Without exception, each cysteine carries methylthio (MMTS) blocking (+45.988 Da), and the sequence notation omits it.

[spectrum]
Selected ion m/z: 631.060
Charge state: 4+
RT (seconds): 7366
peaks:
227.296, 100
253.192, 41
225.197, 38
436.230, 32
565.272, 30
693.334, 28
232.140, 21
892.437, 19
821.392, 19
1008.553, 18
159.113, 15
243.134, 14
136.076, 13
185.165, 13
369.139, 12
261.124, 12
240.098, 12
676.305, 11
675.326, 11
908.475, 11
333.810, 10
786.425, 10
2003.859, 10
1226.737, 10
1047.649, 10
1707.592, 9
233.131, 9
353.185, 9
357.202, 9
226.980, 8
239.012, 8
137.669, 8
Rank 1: VSPYIAELEQLEEQAQQEGFGR, strong
Molecular formula: C110H169N29O39
Explained intensity: 34%
Cleavages seen: 6 of 21
Measured neutral mass: 2520.211 Da
Stretches of unproven order: V1-Q14, G19-F20, G21-R22
Peak identities: {"y2+": 232.140, "y4+": 436.230, "y5+": 565.272, "y6+": 693.334, "y7+": 821.392, "y8+": 892.437, "y6-H2O+": 675.326, "y6-NH3+": 676.305, "a2+": 159.113, "imm(Y)": 136.076}

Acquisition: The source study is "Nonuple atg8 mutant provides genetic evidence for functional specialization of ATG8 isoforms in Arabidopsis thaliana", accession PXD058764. Organism: Arabidopsis thaliana. The digestion used trypsin. Mass spectrometer Orbitrap Exploris 480, fragmentation HCD.